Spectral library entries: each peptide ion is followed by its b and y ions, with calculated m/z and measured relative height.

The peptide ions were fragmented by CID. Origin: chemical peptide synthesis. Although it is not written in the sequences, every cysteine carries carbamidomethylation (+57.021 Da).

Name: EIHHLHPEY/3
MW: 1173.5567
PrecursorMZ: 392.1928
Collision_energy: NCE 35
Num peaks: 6
182.081 820 y1
380.193 999 b3
384.201 107 b6++
408.177 392 y3
466.722 71 y7++
497.249 535 b8++

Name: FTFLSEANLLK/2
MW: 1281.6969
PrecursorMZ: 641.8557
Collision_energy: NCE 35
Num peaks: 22
249.123 180 b2
260.197 60 y2
344.205 30 y6++
373.281 40 y3
387.721 20 y7++
396.192 130 b3
487.324 170 y4
509.276 330 b4
517.798 290 y9++
558.361 160 y5
568.322 100 y10++
596.308 130 b5
687.404 240 y6
725.350 40 b6
774.436 999 y7
796.388 50 b7
887.520 350 y8
910.430 40 b8
1023.515 60 b9
1034.588 460 y9
1135.636 50 y10
1136.599 100 b10

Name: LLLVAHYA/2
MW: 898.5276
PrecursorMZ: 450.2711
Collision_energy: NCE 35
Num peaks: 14
227.175 440 b2
253.118 20 y2
337.187 70 y6++
340.259 150 b3
390.177 30 y3
393.729 60 y7++
405.747 20 b7++
439.328 110 b4
461.214 170 y4
510.365 10 b5
560.283 300 y5
647.424 20 b6
673.367 999 y6
786.451 30 y7

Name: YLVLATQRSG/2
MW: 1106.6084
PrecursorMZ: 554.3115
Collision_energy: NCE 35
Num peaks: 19
163.071 10 y2
277.155 619 b2
319.172 150 y3
366.704 60 y7++
376.223 619 b3
416.238 130 y8++
447.231 370 y4
473.279 480 b8++
489.307 290 b4
516.795 310 b9++
548.279 270 y5
560.344 160 b5
619.316 829 y6
661.392 130 b6
732.400 999 y7
789.451 70 b7
831.468 689 y8
944.552 20 y9
945.552 160 b8

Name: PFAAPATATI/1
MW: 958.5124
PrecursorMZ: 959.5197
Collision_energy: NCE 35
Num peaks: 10
316.166 70 b3
387.203 140 b4
484.255 30 b5
555.293 360 b6
573.324 999 y6
644.361 220 y7
656.340 180 b7
715.398 70 y8
727.377 500 b8
828.425 430 b9

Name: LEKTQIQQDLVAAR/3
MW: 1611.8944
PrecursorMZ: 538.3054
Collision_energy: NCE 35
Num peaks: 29
175.119 20 y1
243.134 150 b2
246.156 40 y2
317.193 250 y3
357.213 40 b6++
371.229 30 b3
386.719 70 y7++
416.262 440 y4
421.243 180 b7++
450.749 150 y8++
472.277 40 b4
485.272 100 b8++
507.291 60 y9++
529.346 240 y5
571.320 20 y10++
599.327 200 b10++
600.335 110 b5
621.844 160 y11++
644.373 280 y6
648.862 90 b11++
684.380 40 b12++
685.891 999 y12++
713.419 170 b6
719.899 10 b13++
750.412 210 y13++
772.431 320 y7
841.478 100 b7
900.490 40 y8
1084.563 10 b9

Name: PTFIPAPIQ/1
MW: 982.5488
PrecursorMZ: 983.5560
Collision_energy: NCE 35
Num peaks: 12
346.176 20 b3
357.213 220 y3
428.250 20 y4
459.260 70 b4
525.303 999 y5
556.313 30 b5
627.350 310 b6
638.387 80 y6
724.403 30 b7
785.456 30 y7
837.487 460 b8
886.503 20 y8

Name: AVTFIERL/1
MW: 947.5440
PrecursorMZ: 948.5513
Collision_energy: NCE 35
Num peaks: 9
288.203 200 y2
417.246 50 y3
419.229 100 b4
530.330 100 y4
532.313 150 b5
661.356 100 b6
677.398 100 y5
778.446 100 y6
817.457 999 b7

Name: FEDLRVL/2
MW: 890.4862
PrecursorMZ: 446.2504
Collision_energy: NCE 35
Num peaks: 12
231.170 30 y2
277.118 420 b2
331.169 20 b5++
380.703 90 b6++
387.271 70 y3
392.145 100 b3
500.355 120 y4
505.229 20 b4
615.382 999 y5
661.330 40 b5
744.425 80 y6
760.399 70 b6

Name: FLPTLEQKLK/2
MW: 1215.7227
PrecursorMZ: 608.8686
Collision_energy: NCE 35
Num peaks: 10
261.160 30 b2
478.792 999 y8++
516.350 20 y4
535.816 20 b9++
645.393 20 y5
758.477 30 y6
859.525 20 y7
956.578 240 y8
957.540 110 b8
1070.625 20 b9

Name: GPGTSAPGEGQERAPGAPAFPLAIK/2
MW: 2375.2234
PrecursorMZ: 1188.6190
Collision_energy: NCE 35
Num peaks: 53
400.183 10 b5
444.318 10 y4
471.220 30 b6
541.371 559 y5
568.273 20 b7
576.842 20 y12++
688.439 160 y6
696.829 20 b15++
719.414 20 y14++
725.339 20 b16++
754.337 80 b9
759.476 20 y7
760.858 20 b17++
783.444 10 y15++
809.384 20 b18++
811.954 90 y16++
844.903 20 b19++
856.529 599 y8
876.476 20 y17++
904.986 60 y18++
918.437 190 b20++
927.566 100 y9
939.417 40 b11
953.513 999 y19++
966.964 30 b21++
984.588 60 y10
989.031 250 y20++
1023.506 190 b22++
1032.547 110 y21++
1059.024 500 b23++
1068.459 100 b12
1081.641 509 y11
1083.071 420 y22++
1111.582 729 y23++
1115.566 529 b24++
1152.678 170 y12
1160.108 80 y24++
1224.560 160 b13
1295.597 450 b14
1308.779 200 y13
1392.650 40 b15
1437.821 90 y14
1449.672 90 b16
1520.709 809 b17
1565.880 30 y15
1617.762 20 b18
1622.901 290 y16
1688.799 220 b19
1751.944 40 y17
1808.965 120 y18
1835.867 649 b20
1906.018 210 y19
1977.055 20 y20

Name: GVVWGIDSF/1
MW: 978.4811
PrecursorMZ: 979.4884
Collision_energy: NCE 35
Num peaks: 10
442.245 50 b4
481.229 10 y4
499.266 100 b5
538.251 90 y5
612.350 500 b6
724.330 999 y6
727.377 240 b7
814.409 629 b8
823.398 310 y7
922.467 20 y8

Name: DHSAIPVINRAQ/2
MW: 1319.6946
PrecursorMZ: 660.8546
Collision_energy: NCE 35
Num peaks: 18
253.093 70 b2
340.125 20 b3
399.235 10 y7++
411.162 140 b4
417.229 20 b8++
488.258 40 y4
524.246 509 b5
587.820 160 b11++
601.342 30 y5
603.341 60 y11++
621.299 10 b6
720.367 20 b7
797.463 999 y7
833.452 20 b8
910.547 80 y8
981.584 80 y9
1068.616 110 y10
1174.633 20 b11

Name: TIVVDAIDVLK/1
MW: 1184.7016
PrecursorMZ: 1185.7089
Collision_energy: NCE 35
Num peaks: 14
413.276 159 b4
474.292 361 y4
528.303 191 b5
587.376 213 y5
599.340 298 b6
658.413 999 y6
712.424 468 b7
773.440 244 y7
827.451 797 b8
872.509 223 y8
926.519 351 b9
971.577 287 y9
1039.603 191 b10
1084.661 21 y10